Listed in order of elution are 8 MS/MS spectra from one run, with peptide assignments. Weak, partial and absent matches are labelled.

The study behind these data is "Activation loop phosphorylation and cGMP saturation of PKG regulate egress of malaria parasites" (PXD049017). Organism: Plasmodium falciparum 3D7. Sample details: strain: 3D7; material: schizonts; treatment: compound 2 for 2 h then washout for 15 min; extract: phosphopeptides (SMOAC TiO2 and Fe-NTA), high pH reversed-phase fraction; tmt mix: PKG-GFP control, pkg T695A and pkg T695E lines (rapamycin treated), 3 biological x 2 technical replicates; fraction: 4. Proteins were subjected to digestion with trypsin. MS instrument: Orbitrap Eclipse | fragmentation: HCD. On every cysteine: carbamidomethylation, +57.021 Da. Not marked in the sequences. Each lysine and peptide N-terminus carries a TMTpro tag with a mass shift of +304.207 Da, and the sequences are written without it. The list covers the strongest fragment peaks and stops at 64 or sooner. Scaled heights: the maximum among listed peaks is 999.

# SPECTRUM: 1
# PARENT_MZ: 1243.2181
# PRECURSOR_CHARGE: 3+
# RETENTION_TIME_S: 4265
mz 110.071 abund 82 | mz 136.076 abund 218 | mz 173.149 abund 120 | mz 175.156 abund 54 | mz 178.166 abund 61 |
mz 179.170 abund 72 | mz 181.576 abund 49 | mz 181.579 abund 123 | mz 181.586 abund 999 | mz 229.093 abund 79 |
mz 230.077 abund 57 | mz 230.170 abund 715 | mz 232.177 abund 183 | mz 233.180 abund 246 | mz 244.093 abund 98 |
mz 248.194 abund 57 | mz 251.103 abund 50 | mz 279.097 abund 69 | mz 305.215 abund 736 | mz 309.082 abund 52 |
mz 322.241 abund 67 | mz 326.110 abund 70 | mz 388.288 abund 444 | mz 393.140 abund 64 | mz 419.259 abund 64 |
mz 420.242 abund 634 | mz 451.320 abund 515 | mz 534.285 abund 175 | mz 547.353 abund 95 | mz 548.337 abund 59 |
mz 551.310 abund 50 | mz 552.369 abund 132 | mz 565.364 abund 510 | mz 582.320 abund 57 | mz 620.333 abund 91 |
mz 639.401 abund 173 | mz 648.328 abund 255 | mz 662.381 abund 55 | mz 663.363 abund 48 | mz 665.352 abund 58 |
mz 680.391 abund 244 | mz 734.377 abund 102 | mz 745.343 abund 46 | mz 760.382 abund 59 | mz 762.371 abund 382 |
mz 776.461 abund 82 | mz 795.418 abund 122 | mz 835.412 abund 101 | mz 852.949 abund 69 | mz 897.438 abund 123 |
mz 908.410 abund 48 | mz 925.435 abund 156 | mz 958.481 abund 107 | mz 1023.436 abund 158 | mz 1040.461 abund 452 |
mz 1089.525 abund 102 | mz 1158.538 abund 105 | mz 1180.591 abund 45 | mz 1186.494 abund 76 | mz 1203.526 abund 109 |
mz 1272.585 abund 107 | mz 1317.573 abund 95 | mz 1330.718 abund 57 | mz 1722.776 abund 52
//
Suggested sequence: DNNNYDYNENSYDKNS(ph)MYDDNK - almost certain, 98%
Peak labels:
- immonium Y, 136.076
- internal NN, 229.093
- internal DN, 230.077
- internal NE, 244.093
- internal SY, 251.103
- internal YD, 279.097
- whole tag, 305.215
- internal NYD, 393.140
- b1, 420.242
- y1, 451.320
- b2, 534.285
- y2-H2O, 547.353
- y2-NH3, 548.337
- y2, 565.364
- a3, 620.333
- b3, 648.328
- y3-H2O, 662.381
- y3-NH3, 663.363
- y3, 680.391
- a4, 734.377
- b4-NH3, 745.343
- b4, 762.371
- y4, 795.418
- y9-H3PO4^2, 852.949
- a5, 897.438
- b5-NH3, 908.410
- b5, 925.435
- y5, 958.481
- b6-NH3, 1023.436
- b6, 1040.461
- y6, 1089.525
- y7-H3PO4, 1158.538
- b7-NH3, 1186.494
- b7, 1203.526
- y8-H3PO4, 1272.585
- b8, 1317.573

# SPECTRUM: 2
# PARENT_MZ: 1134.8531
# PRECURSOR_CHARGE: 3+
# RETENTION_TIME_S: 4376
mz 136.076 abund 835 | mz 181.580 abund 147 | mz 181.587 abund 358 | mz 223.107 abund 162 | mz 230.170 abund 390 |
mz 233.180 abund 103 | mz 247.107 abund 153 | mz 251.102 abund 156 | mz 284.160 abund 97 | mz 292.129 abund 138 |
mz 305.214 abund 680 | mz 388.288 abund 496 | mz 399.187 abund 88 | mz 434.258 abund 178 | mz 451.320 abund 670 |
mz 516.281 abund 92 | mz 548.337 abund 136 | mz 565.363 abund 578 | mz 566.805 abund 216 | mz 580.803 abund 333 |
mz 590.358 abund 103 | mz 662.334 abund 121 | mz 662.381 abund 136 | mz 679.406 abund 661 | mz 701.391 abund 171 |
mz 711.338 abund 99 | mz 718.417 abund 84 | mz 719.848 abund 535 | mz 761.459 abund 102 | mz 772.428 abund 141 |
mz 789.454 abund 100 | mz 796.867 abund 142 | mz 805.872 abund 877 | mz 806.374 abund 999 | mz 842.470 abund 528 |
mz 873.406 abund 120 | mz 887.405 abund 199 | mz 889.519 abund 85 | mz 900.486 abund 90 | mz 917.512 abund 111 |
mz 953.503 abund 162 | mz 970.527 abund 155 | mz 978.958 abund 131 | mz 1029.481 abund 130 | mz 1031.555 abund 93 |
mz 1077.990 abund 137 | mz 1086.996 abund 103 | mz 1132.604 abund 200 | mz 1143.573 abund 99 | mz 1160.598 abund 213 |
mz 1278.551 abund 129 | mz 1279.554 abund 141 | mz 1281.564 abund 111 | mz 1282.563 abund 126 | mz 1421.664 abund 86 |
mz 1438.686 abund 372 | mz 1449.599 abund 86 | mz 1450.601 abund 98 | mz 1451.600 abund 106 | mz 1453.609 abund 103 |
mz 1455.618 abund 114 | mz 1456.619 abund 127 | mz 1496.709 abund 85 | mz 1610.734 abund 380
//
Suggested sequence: ERQAQNEYDGDYIS(ph)ESYQYNNK - about even, 45% / ERQAQNEYDGDYISES(ph)YQYNNK - about even, 40% / ERQAQNEYDGDYISESY(ph)QYNNK - less likely, 10%
Peak labels (top candidate):
- immonium Y, 136.076
- internal SY-CO, 223.107
- internal SY, 251.102
- internal YQ, 292.129
- whole tag, 305.214
- b1, 434.258
- y1, 451.320
- b6^2, 516.281
- y2-NH3, 548.337
- y2, 565.363
- b7^2, 580.803
- b2, 590.358
- b8^2, 662.334
- y3-NH3, 662.381
- y3, 679.406
- b3-NH3, 701.391
- b9-NH3^2, 711.338
- b3, 718.417
- b9^2, 719.848
- a4, 761.459
- b4-NH3, 772.428
- b4, 789.454
- b11-H2O^2, 796.867
- b11^2, 805.872
- y10-H2O^2, 806.374
- y4, 842.470
- b12^2, 887.405
- a5, 889.519
- b5-NH3, 900.486
- b5, 917.512
- y5-NH3, 953.503
- y5, 970.527
- b6, 1031.555
- a7, 1132.604
- b7-NH3, 1143.573
- b7, 1160.598
- b9-NH3, 1421.664
- b9, 1438.686
- b11, 1610.734

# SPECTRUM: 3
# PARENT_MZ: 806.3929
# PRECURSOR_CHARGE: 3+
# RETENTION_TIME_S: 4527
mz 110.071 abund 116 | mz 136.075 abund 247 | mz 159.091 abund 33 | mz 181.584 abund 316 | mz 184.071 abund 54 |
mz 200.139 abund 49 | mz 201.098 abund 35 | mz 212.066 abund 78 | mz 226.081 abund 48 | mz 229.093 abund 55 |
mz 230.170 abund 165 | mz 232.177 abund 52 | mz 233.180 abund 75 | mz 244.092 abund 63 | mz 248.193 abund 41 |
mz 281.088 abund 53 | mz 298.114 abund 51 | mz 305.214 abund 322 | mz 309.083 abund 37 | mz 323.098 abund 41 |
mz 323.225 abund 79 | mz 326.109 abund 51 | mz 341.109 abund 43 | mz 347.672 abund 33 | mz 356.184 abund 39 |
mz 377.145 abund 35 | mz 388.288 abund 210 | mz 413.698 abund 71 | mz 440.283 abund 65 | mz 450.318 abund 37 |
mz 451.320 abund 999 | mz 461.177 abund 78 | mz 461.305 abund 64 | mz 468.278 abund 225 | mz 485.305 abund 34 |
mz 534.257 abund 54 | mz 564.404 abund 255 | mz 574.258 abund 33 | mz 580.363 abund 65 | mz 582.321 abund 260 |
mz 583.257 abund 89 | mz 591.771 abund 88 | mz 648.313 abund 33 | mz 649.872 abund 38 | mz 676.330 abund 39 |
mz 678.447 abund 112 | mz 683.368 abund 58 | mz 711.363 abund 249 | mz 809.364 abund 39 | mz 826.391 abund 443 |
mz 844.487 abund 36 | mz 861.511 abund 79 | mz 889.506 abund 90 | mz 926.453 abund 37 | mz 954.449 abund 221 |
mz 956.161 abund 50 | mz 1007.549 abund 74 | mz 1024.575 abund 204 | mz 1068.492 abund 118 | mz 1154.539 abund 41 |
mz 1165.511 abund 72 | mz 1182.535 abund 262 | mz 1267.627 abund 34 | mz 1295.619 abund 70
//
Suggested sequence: YNEDQNNIYS(ph)NNIK - almost certain, 99%
Peak labels:
- immonium Y, 136.075
- internal NN-CO, 201.098
- internal NE-H2O, 226.081
- internal NN, 229.093
- internal NE, 244.092
- whole tag, 305.214
- a1, 440.283
- y1, 451.320
- b1, 468.278
- y2, 564.404
- b2, 582.321
- y3, 678.447
- a3, 683.368
- b3, 711.363
- b4-NH3, 809.364
- b4, 826.391
- y5-H3PO4, 861.511
- y13-H3PO4^2, 926.453
- b5, 954.449
- y6-H3PO4, 1024.575
- b6, 1068.492
- a7, 1154.539
- b7-NH3, 1165.511
- b7, 1182.535
- a8, 1267.627
- b8, 1295.619

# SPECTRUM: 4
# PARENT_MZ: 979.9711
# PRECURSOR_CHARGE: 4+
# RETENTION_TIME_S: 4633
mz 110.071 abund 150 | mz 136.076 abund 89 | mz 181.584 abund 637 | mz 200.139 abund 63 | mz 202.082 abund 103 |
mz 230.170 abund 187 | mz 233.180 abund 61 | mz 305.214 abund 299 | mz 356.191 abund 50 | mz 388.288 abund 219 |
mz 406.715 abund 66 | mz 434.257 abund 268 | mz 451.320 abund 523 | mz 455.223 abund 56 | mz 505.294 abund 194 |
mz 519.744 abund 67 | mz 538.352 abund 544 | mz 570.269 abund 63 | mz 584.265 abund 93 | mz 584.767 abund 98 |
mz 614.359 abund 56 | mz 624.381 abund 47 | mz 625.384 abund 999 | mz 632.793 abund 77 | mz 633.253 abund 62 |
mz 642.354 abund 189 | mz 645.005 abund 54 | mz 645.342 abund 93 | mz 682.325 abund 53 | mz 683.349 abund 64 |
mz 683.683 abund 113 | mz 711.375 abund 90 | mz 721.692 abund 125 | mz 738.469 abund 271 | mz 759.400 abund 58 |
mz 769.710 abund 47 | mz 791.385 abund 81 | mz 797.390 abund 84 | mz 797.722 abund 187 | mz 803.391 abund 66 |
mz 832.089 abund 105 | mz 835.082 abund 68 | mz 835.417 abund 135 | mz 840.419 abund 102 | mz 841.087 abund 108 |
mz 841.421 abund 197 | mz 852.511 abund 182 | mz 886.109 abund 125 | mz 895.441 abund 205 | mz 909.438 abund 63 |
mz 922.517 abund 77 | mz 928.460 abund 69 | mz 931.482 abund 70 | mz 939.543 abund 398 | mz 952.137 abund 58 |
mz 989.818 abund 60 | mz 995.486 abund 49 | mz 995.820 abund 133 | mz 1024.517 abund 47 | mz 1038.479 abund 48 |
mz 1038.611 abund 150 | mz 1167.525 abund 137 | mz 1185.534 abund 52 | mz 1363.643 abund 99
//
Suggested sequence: EAHS(ph)ES(ph)EEPVHKNDGSTLYVSNLSSK - about even, 50% / EAHS(ph)ESEEPVHKNDGS(ph)TLYVSNLSSK - less likely, 15% / EAHS(ph)ESEEPVHKNDGSTLY(ph)VSNLSSK - less likely, 10% / EAHS(ph)ESEEPVHKNDGST(ph)LYVSNLSSK - less likely, 10% / anything else - less likely, 15%
Peak labels (top candidate):
- immonium H, 110.071
- immonium Y, 136.076
- internal SN, 202.082
- whole tag, 305.214
- b4-H3PO4^2, 356.191
- b1, 434.257
- y1, 451.320
- b2, 505.294
- y2, 538.352
- a3, 614.359
- y3, 625.384
- b8-H3PO4^2, 633.253
- b3, 642.354
- b4-H3PO4, 711.375
- y4, 738.469
- b5-H3PO4, 840.419
- y5, 852.511
- y6-NH3, 922.517
- y6, 939.543
- y7, 1038.611

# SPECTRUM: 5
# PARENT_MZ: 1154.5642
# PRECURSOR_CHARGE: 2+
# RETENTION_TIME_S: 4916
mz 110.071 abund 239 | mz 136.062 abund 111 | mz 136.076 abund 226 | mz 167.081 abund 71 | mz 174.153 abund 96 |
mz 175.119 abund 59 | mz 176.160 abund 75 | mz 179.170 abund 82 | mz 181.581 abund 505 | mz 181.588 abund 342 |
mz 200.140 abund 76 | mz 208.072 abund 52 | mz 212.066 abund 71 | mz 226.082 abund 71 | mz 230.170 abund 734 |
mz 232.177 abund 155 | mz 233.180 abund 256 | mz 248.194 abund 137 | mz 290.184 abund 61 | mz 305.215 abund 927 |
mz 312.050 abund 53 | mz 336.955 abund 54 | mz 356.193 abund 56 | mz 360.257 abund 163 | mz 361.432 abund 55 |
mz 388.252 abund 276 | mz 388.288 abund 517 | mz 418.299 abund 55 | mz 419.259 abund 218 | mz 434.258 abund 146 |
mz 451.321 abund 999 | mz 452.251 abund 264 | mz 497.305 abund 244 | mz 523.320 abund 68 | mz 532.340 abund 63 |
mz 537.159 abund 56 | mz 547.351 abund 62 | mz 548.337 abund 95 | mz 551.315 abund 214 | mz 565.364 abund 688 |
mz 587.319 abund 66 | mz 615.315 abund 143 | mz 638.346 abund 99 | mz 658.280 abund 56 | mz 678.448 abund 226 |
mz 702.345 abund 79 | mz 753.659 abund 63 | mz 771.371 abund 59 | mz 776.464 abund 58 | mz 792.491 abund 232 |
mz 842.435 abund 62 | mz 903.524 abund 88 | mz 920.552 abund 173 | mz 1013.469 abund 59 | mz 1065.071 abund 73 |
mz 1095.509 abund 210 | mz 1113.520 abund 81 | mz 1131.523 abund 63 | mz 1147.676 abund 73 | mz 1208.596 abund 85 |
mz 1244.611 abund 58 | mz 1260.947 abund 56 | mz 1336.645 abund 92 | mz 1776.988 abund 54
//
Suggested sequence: M(ox)YSS(ph)YENIQNINK - highly likely, 90% / M(ox)YSSY(ph)ENIQNINK - less likely, 5%
Peak labels (top candidate):
- immonium Y, 136.076
- whole tag, 305.215
- internal NIQ, 356.193
- y1, 451.321
- b1, 452.251
- y2-H2O, 547.351
- y2-NH3, 548.337
- b2-CH4SO, 551.315
- y2, 565.364
- a2, 587.319
- b2, 615.315
- b3-CH4SO, 638.346
- y3, 678.448
- b3, 702.345
- b4-H3PO4, 771.371
- y4, 792.491
- y5-NH3, 903.524
- y5, 920.552
- y7, 1147.676

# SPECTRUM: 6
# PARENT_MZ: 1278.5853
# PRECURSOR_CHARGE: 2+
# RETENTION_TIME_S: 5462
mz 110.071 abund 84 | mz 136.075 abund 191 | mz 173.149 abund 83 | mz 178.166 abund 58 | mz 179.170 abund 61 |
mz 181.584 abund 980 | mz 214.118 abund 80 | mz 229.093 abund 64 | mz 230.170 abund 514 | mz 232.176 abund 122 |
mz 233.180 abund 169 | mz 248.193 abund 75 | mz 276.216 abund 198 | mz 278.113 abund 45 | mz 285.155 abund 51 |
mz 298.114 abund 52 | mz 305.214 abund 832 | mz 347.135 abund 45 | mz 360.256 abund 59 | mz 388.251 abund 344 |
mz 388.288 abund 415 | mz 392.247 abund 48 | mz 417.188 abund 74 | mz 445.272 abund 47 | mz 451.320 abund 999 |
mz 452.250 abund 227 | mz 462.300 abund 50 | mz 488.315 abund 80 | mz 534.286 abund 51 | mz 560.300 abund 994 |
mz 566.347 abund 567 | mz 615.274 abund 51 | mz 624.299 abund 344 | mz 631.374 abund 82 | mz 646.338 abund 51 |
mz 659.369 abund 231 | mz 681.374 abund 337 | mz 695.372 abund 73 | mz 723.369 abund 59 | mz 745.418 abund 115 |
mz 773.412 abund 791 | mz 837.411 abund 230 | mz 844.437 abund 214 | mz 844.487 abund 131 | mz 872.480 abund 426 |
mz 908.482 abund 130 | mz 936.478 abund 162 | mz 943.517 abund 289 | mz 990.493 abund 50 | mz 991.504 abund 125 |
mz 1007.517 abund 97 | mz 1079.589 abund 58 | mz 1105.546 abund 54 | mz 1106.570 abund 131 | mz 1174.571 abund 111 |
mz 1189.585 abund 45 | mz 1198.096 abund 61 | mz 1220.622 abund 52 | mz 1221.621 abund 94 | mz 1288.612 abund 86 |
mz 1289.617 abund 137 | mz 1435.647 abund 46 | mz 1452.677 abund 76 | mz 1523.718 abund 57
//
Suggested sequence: M(ox)GDVNVAYNS(ph)NFYDDK - almost certain, 98%
Peak labels:
- immonium Y, 136.075
- internal NVA, 285.155
- whole tag, 305.214
- b2-CH4SO, 445.272
- y1, 451.320
- b1, 452.250
- b3-CH4SO, 560.300
- y2, 566.347
- b3, 624.299
- b4-CH4SO, 659.369
- y3, 681.374
- a4, 695.372
- b4, 723.369
- b5-CH4SO, 773.412
- b5, 837.411
- y4, 844.437
- b6-CH4SO, 872.480
- a6, 908.482
- b6, 936.478
- b7-CH4SO, 943.517
- b7-NH3, 990.493
- y5, 991.504
- b7, 1007.517
- y6, 1105.546
- y7-H3PO4, 1174.571
- b9-CH4SO, 1220.622
- y8-H3PO4, 1288.612

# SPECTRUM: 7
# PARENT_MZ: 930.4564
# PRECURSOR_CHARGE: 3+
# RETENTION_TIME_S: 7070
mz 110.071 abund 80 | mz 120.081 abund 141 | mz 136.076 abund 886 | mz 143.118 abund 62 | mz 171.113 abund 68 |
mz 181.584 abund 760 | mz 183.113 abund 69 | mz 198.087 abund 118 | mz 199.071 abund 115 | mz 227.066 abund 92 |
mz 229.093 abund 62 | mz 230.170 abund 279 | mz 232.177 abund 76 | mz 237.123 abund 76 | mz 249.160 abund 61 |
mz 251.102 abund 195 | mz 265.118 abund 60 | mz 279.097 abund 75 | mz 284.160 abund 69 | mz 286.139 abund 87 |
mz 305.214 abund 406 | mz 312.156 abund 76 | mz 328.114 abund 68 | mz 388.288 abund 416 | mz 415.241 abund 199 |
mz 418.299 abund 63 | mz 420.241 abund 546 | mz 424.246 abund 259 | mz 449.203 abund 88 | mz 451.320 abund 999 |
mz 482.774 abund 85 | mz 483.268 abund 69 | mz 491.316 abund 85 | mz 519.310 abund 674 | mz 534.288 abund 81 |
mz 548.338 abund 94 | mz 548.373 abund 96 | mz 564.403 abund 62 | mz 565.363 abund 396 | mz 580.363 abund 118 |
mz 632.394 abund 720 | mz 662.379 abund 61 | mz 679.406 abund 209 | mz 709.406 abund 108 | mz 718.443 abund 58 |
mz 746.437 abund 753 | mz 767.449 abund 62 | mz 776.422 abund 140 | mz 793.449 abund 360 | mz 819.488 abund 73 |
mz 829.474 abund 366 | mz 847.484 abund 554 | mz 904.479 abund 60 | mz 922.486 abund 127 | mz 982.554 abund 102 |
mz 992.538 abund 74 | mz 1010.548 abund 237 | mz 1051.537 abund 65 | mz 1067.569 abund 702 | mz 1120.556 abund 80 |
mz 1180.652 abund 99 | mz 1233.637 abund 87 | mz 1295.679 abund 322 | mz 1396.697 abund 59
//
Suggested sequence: DVLNTYGIDYLS(ph)EENNNK - almost certain, 99%
Peak labels:
- immonium Y, 136.076
- internal GI-CO, 143.118
- internal GI, 171.113
- internal NN, 229.093
- internal TY-CO, 237.123
- internal DY-CO, 251.102
- internal TY, 265.118
- internal DY, 279.097
- internal GID, 286.139
- whole tag, 305.214
- b1, 420.241
- internal YGID, 449.203
- y1, 451.320
- a2, 491.316
- b2, 519.310
- y2-NH3, 548.338
- y2, 565.363
- b3, 632.394
- y3-NH3, 662.379
- y3, 679.406
- a4, 718.443
- b4, 746.437
- y4-NH3, 776.422
- y4, 793.449
- a5, 819.488
- b5-H2O, 829.474
- b5, 847.484
- y5-H2O, 904.479
- y5, 922.486
- a6, 982.554
- b6-H2O, 992.538
- b6, 1010.548
- y6, 1051.537
- b7, 1067.569
- y7-H3PO4, 1120.556
- b8, 1180.652
- y8-H3PO4, 1233.637
- b9, 1295.679
- y9-H3PO4, 1396.697

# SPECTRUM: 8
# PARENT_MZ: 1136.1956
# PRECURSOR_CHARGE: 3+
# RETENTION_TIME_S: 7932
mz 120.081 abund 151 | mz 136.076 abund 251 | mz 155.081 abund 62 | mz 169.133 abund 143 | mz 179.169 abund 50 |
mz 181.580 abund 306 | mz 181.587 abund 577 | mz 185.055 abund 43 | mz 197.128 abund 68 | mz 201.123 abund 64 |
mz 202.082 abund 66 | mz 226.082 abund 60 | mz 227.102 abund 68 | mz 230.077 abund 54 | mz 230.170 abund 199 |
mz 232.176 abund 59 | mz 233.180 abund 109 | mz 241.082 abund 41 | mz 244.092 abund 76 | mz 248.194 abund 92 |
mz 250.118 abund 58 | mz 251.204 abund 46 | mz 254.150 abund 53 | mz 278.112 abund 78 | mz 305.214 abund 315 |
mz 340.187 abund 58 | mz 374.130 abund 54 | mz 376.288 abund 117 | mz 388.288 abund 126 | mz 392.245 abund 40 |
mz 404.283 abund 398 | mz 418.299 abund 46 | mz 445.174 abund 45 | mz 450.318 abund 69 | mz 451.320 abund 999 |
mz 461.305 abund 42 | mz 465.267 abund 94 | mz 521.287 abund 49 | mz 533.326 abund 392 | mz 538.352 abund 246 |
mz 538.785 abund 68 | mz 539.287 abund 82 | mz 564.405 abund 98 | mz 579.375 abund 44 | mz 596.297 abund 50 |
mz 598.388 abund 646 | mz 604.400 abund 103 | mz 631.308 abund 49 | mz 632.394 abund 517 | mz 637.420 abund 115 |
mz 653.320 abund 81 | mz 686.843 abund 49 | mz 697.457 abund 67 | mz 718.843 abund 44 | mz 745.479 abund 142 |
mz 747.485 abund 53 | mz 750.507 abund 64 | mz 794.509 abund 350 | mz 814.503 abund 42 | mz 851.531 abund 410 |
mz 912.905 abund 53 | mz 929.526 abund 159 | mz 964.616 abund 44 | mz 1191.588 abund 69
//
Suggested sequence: VEVLS(ph)DMDNEENYM(ox)NSGDLGPVFK - highly likely, 95%
Peak labels:
- immonium F, 120.081
- immonium Y, 136.076
- internal GP, 155.081
- internal PV-CO, 169.133
- internal PV, 197.128
- internal NS, 202.082
- internal NE-H2O, 226.082
- internal DN, 230.077
- internal NE, 244.092
- internal NY-CO, 250.118
- internal GPV, 254.150
- internal NY, 278.112
- whole tag, 305.214
- internal NSGD, 374.130
- a1, 376.288
- b1, 404.283
- y1, 451.320
- b2, 533.326
- y2, 598.388
- a3, 604.400
- b3, 632.394
- y3, 697.457
- b4, 745.479
- y4, 794.509
- b5-H3PO4, 814.503
- y5, 851.531
- b6-H3PO4, 929.526
- y6, 964.616